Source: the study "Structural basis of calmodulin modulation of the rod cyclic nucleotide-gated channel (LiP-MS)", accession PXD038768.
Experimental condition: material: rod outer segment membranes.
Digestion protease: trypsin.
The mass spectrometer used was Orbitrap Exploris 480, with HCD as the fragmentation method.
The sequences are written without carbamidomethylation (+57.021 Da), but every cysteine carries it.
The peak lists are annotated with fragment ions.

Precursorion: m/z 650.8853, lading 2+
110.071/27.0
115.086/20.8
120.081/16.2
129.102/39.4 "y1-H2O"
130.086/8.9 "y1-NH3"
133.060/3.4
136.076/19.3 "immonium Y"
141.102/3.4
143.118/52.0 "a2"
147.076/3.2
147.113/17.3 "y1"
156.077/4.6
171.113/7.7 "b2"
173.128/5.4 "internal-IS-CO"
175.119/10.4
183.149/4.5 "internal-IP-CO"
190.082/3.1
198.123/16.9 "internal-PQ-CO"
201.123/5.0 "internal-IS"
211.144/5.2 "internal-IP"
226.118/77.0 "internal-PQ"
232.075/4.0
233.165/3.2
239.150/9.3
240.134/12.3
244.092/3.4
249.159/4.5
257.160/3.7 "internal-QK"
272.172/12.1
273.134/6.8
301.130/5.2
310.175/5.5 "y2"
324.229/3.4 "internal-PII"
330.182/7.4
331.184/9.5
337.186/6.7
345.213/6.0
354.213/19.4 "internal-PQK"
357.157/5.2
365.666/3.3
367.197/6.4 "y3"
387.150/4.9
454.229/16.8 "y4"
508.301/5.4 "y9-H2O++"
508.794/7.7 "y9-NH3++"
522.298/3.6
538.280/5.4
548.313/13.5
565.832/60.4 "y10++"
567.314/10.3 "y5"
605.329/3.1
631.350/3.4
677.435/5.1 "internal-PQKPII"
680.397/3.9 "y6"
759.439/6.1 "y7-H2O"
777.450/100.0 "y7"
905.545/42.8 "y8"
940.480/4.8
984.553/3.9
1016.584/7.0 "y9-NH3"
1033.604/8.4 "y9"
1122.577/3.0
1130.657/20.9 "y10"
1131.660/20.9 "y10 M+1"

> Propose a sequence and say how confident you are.
GIPQKPIISGYK
Match probability: 0.99

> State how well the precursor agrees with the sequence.
That is an error of +0.7 ppm, since the calculated m/z is 650.8848.